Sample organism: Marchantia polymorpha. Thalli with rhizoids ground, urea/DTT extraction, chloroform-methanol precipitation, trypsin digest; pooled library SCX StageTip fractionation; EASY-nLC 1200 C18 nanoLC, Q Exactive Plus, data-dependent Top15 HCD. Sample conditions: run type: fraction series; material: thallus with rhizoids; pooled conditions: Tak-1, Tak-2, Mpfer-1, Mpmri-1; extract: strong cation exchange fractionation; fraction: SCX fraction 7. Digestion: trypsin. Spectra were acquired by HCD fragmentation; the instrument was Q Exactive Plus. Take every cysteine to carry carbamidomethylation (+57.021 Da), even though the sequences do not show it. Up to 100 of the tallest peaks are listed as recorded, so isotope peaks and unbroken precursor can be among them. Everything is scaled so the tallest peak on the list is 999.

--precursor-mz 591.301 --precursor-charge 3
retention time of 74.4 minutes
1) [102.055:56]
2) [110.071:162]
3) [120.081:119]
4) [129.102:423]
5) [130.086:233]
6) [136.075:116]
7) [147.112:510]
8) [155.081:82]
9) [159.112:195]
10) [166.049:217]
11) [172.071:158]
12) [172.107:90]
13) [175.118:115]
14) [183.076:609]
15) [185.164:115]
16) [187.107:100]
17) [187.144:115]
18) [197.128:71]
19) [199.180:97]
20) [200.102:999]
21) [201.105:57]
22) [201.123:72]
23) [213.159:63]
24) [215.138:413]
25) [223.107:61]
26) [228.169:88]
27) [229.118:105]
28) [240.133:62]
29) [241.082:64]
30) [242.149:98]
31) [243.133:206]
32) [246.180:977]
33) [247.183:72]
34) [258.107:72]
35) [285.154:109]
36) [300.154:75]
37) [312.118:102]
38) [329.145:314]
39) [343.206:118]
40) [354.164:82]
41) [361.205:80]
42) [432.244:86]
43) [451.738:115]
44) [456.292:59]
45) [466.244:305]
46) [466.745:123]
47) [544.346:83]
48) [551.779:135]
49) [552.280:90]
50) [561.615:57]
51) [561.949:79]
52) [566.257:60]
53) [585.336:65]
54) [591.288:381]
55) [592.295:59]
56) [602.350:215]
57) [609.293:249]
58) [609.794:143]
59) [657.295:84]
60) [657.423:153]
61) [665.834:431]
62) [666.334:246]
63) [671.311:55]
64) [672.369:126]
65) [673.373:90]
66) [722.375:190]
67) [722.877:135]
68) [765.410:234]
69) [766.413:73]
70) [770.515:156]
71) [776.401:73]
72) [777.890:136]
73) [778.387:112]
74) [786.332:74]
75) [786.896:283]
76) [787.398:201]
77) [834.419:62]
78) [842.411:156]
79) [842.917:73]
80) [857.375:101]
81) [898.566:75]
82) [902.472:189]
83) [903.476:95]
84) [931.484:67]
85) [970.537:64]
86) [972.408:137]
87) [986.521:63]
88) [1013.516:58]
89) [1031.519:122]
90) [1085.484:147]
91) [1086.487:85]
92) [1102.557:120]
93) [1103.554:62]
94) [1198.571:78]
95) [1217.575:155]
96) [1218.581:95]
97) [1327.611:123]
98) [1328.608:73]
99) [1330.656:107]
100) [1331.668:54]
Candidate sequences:
1. AQEILDAEHYGLADVK | near certain, 99%
Modifications: none | Chemical formula: C78H122N20O27 | Matched intensity: 64% | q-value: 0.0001
Assignments:
b2: 200.10
y2: 246.18
b2-NH3: 183.08
y1: 147.11
y12²⁺: 665.83
y1-H2O: 129.10
b3: 329.15
y14²⁺: 786.90
y11²⁺: 609.29
y12²⁺ iso1: 666.33
y7: 765.41
y1-NH3: 130.09
y6: 602.35
internal-EI: 243.13
y14²⁺ iso1: 787.40
y13²⁺: 722.38
y8: 902.47
H immonium: 110.07
y15-NH3²⁺: 842.41
y11: 1217.58
y11²⁺ iso1: 609.79
y14-H2O²⁺: 777.89
y13²⁺ iso1: 722.88
y10²⁺: 551.78
y9: 1031.52
y10: 1102.56
Y immonium: 136.08
y8²⁺: 451.74
y14-H2O²⁺ iso1: 778.39
y12: 1330.66
internal-LD: 229.12
b3-NH3: 312.12
internal-GLA: 242.15
y11 iso1: 1218.58
y8 iso1: 903.48
y10²⁺ iso1: 552.28
a2: 172.11
y2-H2O: 228.17
y4: 432.24
y3: 361.21
internal-LDA: 300.15
y7 iso1: 766.41
y15-NH3²⁺ iso1: 842.92
internal-LD-CO: 201.12
y2 iso1: 247.18
internal-QE: 258.11
y10 iso1: 1103.55
b2 iso1: 201.11
E immonium: 102.06
y12 iso1: 1331.67
Looks chimeric with: TLVKGEELDISELPAR [z=3] - y1 175.12, b2 215.14, y3 343.21, y4 456.29, y5 585.34, y6 672.37